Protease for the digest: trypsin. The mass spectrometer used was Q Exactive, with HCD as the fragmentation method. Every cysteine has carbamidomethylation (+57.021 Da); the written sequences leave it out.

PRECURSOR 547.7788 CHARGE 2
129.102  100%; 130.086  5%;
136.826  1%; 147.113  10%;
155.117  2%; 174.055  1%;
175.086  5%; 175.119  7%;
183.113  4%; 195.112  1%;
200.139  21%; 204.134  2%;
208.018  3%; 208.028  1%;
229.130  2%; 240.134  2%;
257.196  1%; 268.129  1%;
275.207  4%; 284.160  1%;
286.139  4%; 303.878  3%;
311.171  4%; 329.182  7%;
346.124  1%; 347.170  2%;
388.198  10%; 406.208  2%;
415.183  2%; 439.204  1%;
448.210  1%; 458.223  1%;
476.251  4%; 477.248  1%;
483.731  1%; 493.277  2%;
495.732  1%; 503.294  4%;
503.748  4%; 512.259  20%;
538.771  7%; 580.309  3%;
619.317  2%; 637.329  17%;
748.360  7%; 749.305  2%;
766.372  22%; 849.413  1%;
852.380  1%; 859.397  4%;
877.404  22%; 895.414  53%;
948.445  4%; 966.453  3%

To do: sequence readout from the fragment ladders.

With m/z 547.7788 and charge 2+, the precursor has a neutral mass of 1093.543 Da.

y series | from C-terminus | start H2O + H+ (19.018):
y1 147.113: +128.095 = K
y2 275.207: +128.094 = K
y ion 493.277: +218.070 = possibly A + M(+15.99), or M + S
y ion 580.309: +87.032 = S
y ion 637.329: +57.020 = G
y ion 766.372: +129.043 = E
y ion 895.414: +129.042 = E
Subtract the last y ion from the whole peptide (MH+): 199.14 = possibly A + K

b ladder, read from the N-terminal end, beginning with a proton (1.007):
b2 200.139: +199.132 = possibly A + K
b3 329.182: +129.043 = E
b4 458.223: +129.041 = E
b ion 948.445: +490.222 = an unread stretch
End of the b ladder to MH+ - H2O: 128.09 = K

The steps fix <gap 199.132>EEGS<gap 218.070>KK, where a mass stands for residues that they leave open.

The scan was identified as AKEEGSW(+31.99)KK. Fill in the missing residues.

AK weighs 199.132, for the gap of 199.132.
W(+31.99) weighs 218.069, for the gap of 218.070.
Calculated mass 1093.540 Da; observed 1093.543 Da.

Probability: 90%
Annotated peaks:
- 147.113: y1 +K
- 275.207: y2 +K
- 493.277: y3 +W(+31.99)
- 580.309: y4 +S
- 637.329: y5 +G
- 766.372: y6 +E
- 895.414: y7 +E
- 448.210: y7++
- 512.259: y8++ +K
- 200.139: b2 +AK
- 329.182: b3 +E
- 458.223: b4 +E
- 948.445: b8
- 129.102: y1-H2O
- 130.086: y1-NH3
- 257.196: y2-H2O
- 476.251: y3-NH3
- 619.317: y5-H2O
- 748.360: y6-H2O
- 877.404: y7-H2O
- 439.204: y7-H2O++
- 503.748: y8-NH3++
- 183.113: b2-NH3
- 311.171: b3-H2O
- 538.771: precursor-H2O++
- 347.170: int. W(+31.99)K